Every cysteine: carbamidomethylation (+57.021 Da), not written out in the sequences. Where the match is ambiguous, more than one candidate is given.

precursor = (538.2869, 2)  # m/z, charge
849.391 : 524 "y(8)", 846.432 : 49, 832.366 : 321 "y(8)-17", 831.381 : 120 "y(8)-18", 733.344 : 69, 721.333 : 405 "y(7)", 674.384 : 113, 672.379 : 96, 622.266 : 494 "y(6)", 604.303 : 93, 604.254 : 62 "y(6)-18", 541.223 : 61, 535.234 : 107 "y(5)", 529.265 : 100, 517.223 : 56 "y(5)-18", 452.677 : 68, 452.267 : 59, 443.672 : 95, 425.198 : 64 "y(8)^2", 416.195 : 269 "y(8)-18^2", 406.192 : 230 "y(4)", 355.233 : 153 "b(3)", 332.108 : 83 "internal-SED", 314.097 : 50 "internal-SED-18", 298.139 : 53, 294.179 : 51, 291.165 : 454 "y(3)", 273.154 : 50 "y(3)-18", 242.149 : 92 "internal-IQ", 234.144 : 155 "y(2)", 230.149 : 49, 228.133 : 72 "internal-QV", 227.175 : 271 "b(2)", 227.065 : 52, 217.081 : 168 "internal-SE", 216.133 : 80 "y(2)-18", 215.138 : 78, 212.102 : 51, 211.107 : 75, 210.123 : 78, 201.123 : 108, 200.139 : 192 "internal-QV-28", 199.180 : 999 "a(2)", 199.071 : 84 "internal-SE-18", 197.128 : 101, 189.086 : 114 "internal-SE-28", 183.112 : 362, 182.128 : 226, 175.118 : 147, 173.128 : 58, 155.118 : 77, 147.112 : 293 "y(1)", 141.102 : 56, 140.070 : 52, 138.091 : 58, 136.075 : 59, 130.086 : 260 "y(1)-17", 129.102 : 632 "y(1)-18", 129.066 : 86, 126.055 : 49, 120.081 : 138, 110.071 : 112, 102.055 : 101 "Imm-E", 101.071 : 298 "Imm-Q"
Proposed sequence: LIQVSEDGSK
Match confidence: almost certain
Other possibilities: none
PTMs: none
Monoisotopic mass: 1074.5557 Da
Mass error: +3.3 ppm
Explained intensity: 71%
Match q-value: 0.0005
Source protein: Bm2762, isoform a (bma-ssb-1, A0A0K0J7C2)
Taxon: Brugia malayi

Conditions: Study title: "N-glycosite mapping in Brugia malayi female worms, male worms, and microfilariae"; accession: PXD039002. The origin of the sample is Brugia malayi. The study maps N-linked glycosylation sites across the proteome of the filarial parasite Brugia malayi at three host stages: adult female worms, adult male worms and microfilariae. Tryptic peptides were deglycosylated with PNGase F in 18O water, either without enrichment (total) or after Fbs1-GYR enrichment of N-glycopeptides. Each stage sample was a pooled lysate analysed in technical triplicate. Sample details: material: microfilariae; time: microfilariae; treatment: PNGase F deglycosylation in 18O water; extract: total tryptic peptides (no enrichment). The proteins had been digested by trypsin. Setup: Q Exactive, HCD.